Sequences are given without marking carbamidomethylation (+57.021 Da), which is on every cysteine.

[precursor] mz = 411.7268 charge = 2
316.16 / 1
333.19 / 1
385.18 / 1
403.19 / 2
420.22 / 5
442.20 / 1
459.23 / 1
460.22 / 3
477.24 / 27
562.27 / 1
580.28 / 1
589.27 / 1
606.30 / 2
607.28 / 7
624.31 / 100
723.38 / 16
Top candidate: VVFGSGTR
Certainty: very high, 99%
Also possible: none
Elemental formula: C36H59N11O11
Monoisotopic mass: 821.4396 Da
Precursor mass error: -0.6 ppm
Share of listed intensity explained: 96%
Bonds covered: 5 of 7
Protein match: T cell receptor alpha joining 12 (Traj12, A0A0G2JDG3)
Protein positions: 7-14
Species: Mus musculus
Fragment assignments:
316.16 y3-17
333.19 y3
403.19 y4-17
420.22 y4
459.23 y5-18
460.22 y5-17
477.24 y5
606.30 y6-18
607.28 y6-17
624.31 y6
723.38 y7

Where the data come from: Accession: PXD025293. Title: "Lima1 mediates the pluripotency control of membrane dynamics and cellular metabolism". Sample species: Mus musculus. Conditions of this sample: treatment: proximity-dependent biotinylation of Lima1 interactors; extract: anti-biotin antibody enrichment of biotinylated peptides. The digestion used trypsin. The data come from timsTOF Pro. Fragment m/z values are singly charged equivalents where a charge could be assigned, and as recorded otherwise.